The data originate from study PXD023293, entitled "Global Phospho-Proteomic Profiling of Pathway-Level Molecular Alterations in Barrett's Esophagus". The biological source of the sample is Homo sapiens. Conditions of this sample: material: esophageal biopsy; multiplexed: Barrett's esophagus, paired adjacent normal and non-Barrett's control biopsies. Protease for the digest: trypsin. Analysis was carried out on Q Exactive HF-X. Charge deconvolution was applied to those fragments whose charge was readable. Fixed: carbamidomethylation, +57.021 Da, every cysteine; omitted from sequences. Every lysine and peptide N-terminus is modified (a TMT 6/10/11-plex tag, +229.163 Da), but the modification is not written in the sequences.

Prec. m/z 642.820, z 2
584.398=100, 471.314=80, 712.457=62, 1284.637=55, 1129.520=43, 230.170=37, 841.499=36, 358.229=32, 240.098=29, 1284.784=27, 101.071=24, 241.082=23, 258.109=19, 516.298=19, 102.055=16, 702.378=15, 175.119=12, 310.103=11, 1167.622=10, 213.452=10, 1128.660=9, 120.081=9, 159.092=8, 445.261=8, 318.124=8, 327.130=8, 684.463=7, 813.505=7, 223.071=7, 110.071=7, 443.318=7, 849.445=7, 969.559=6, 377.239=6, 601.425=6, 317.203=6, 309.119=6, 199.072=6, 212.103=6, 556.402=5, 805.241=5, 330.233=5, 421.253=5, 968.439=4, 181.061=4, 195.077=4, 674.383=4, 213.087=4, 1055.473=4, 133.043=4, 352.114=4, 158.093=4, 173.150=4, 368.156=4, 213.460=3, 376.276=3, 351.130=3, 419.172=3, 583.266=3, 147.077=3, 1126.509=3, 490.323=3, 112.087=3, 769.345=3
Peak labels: {"y1 +R": 175.12, "y4 +FTC": 583.27, "y5 +W": 769.35, "y7 +QA": 968.44, "b1 +S": 317.20, "b2 +Q": 445.26, "b3 +A": 516.30, "b4 +W": 702.38, "b5 +F": 849.45, "y1-NH3": 158.09, "y2-NH3": 318.12, "y3-NH3": 419.17, "a4": 674.38, "p": 1284.64, "Q immonium": 101.07, "R-NH3 immonium": 112.09, "F immonium": 120.08, "C(cam) immonium": 133.04, "W immonium": 159.09, "whole tag": 230.17}
Best match: SQAWFTCR
Match confidence: good
Modified residues: only the fixed ones
Calculated monoisotopic mass: 1283.6284 Da
Bond coverage: 6 of 7
Protein's organism: Homo sapiens
Precursor neutral mass: 1283.625 Da
Peptide ends: one end was not made by the enzyme
Residues the ladder does not order: T6-C7